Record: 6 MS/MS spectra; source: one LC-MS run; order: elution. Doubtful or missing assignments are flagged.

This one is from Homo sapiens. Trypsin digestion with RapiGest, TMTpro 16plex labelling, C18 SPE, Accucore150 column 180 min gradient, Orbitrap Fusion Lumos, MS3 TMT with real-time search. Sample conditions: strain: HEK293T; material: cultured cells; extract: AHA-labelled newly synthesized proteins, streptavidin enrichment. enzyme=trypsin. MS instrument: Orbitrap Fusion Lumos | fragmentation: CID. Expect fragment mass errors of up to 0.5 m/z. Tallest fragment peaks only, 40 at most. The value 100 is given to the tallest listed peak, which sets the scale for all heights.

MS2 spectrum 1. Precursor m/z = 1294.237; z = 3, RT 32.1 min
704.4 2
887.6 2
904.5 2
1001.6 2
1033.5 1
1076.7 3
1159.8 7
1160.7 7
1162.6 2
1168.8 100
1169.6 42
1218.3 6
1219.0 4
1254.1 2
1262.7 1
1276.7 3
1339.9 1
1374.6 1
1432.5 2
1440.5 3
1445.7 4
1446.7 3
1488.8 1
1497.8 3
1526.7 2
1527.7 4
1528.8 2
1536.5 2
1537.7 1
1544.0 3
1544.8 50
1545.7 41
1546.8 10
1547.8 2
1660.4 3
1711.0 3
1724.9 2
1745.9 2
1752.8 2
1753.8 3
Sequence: (+304.21)-QEPEVNGGSGDAVPSGN(+0.98)EVSENMEEEAENQAESR
Estimated confidence: 0.35
Lower-ranked matches: (+304.21)-QEPEVNGGSGDAVPSGNEVSEN(+0.98)MEEEAENQAESR 0.30; (+304.21)-QEPEVNGGSGDAVPSGNEVSENMEEEAENQAESR as its M+1 isotope 0.15
Marked peaks for the first candidate:
704.4  y6
904.5  y8
1162.6  y10
1752.8  y15
1168.8  y21²⁺
1440.5  y28²⁺
1497.8  y29²⁺
1660.4  y32²⁺
887.6  b5
1445.7  b12
1544.8  b13
1527.7  b13-NH3
1711.0  b15-H2O
1446.7  b12 13C
1528.8  b13-NH3 13C
1545.7  b13 13C
1753.8  y15 13C

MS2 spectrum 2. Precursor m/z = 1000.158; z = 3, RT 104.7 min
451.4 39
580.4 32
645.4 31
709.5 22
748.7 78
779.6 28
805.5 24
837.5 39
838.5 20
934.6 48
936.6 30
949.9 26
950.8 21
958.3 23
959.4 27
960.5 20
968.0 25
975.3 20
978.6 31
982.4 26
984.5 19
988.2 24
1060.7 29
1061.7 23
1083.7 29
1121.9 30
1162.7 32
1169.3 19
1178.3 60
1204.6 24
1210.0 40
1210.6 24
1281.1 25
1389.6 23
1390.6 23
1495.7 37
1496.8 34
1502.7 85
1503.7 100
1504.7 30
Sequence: (+304.21)-YTFN(+0.98)EDEGELPEWFVQEEK(+304.21)
Estimated confidence: 0.70
Lower-ranked matches: (+304.21)-YTFNEDEGELPEWFVQEEK(+304.21) as its M+1 isotope 0.10
Either deamidation, or the instrument picked a heavier isotope.
Marked peaks for the first candidate:
451.4  y1
580.4  y2
709.5  y3
837.5  y4
936.6  y5
1083.7  y6
1495.7  y9
748.7  y9²⁺
1204.6  b7
1390.6  b9
1503.7  b10
958.3  b13²⁺
1210.0  b17²⁺
838.5  y4 13C
1496.8  y9 13C
1504.7  b10 13C

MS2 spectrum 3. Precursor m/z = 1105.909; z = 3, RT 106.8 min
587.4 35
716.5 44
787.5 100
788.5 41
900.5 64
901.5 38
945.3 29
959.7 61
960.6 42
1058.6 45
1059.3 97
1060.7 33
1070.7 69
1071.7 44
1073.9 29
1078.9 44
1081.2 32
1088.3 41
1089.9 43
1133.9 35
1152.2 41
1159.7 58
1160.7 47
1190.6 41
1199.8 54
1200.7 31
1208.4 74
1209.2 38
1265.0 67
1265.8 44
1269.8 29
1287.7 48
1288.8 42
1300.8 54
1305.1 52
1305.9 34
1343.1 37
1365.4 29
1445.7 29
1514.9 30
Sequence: (+304.21)-ALQDQVSIQSADAQ(+0.98)EQVEGLLAENNALR
Estimated confidence: 0.30
Lower-ranked matches: (+304.21)-ALQDQVSIQSADAQEQ(+0.98)VEGLLAENNALR 0.20; (+304.21)-ALQDQVSIQ(+0.98)SADAQEQVEGLLAENNALR 0.10; (+304.21)-ALQDQVSIQSADAQEQVEGLLAENNALR as its M+1 isotope 0.10
Marked peaks for the first candidate:
587.4  y5
716.5  y6
787.5  y7
900.5  y8
1070.7  y10
1199.8  y11
1078.9  y20²⁺
959.7  b6
1159.7  b8
1287.7  b9
1445.7  b11
945.3  b15²⁺
1059.3  b17²⁺
1152.2  b19²⁺
1300.8  b22²⁺
1365.4  b23²⁺
1514.9  b26²⁺
1269.8  b9-H2O
788.5  y7 13C
901.5  y8 13C
960.6  b6 13C
1071.7  y10 13C
1160.7  b8 13C
1200.7  y11 13C
1288.8  b9 13C

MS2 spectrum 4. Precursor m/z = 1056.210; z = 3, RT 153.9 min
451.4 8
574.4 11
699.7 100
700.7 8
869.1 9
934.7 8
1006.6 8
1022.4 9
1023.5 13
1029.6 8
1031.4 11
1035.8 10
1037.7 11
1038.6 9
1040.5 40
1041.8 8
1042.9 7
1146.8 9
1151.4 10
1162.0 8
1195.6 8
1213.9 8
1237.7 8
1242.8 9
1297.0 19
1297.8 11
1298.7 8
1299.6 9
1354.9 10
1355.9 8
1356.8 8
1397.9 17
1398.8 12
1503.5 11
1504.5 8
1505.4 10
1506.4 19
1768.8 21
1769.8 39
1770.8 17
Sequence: (+304.21)-VK(+304.21)EFGIDPQNMFEFWDWVGGR as its M+1 isotope
Estimated confidence: 0.85
Marked peaks:
574.4  y5
1022.4  y8
1151.4  y9
1768.8  y14
1397.9  b7
699.7  b7²⁺
869.1  b10²⁺
934.7  b11²⁺
1297.0  b16²⁺
1398.8  b7 13C

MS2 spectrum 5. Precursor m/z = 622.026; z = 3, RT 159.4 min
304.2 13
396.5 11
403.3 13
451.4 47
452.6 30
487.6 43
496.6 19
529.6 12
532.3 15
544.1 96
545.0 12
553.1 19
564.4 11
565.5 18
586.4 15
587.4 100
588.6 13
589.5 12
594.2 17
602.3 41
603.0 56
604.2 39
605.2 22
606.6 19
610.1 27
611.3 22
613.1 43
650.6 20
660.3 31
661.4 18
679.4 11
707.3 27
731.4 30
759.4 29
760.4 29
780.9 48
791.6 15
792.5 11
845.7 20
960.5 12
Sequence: (+304.21)-LMELISLVQ(+0.98)EVER
Estimated confidence: 0.60
Lower-ranked matches: (+304.21)-LMELISLVQEVER as its M+1 isotope 0.30
Either deamidation, or the instrument picked a heavier isotope.
Marked peaks for the first candidate:
304.2  y2
403.3  y3
532.3  y4
760.4  y6
960.5  y8
594.2  y10²⁺
791.6  b4
496.6  b6²⁺
553.1  b7²⁺
602.3  b8²⁺
731.4  b10²⁺
780.9  b11²⁺
845.7  b12²⁺
660.3  b3-H2O
487.6  b6-H2O²⁺
544.1  b7-H2O²⁺

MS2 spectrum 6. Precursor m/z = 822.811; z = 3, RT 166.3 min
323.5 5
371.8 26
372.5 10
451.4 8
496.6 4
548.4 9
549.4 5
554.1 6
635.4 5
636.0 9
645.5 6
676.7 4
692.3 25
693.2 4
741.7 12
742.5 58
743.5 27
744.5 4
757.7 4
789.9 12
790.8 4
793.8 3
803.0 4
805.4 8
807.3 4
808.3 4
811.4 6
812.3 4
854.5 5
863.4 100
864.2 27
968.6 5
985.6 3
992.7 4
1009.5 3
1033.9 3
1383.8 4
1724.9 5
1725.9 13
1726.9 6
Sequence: (+304.21)-AIFELLDYIVNEPPPK(+304.21)
Estimated confidence: 0.90
Marked peaks:
451.4  y1
548.4  y2
645.5  y3
323.5  y3²⁺
742.5  y4
371.8  y4²⁺
985.6  y6
635.4  b8²⁺
692.3  b9²⁺
741.7  b10²⁺
1724.9  b12
863.4  b12²⁺
968.6  y6-NH3
789.9  b11-H2O²⁺ or b11-NH3²⁺
743.5  y4 13C